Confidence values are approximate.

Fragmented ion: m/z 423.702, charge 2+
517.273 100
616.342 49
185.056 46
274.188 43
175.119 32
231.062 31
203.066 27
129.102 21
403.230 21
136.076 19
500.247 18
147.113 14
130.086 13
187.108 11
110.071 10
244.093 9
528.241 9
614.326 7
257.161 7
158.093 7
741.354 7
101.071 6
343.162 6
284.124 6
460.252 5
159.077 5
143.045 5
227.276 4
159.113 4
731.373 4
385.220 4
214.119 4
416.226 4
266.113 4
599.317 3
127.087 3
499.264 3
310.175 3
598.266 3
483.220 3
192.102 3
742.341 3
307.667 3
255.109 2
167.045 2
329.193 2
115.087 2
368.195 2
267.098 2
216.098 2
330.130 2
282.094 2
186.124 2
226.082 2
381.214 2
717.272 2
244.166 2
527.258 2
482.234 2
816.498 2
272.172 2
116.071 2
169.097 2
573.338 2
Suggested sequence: DDVNEVR (prob. 0.99)
Share of listed intensity explained: 60%
Cleavages seen: 6 of 6
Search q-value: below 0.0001
Observed mass: 845.389 Da
Order not fixed by the main ion series: none
Annotated peaks:
517.273 → y4
616.342 → y5
274.188 → y2
175.119 → y1
231.062 → b2
203.066 → a2
403.230 → y3
500.247 → y4-NH3
244.093 → int. NE
257.161 → y2-NH3
158.093 → y1-NH3
343.162 → int. VNE
731.373 → y6
385.220 → y3-H2O
214.119 → int. VN
599.317 → y5-NH3
499.264 → y4-H2O
216.098 → int. NE-CO
330.130 → b3
186.124 → int. VN-CO
226.082 → int. NE-H2O

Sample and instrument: Digestion was done with trypsin. Dissociation method: HCD.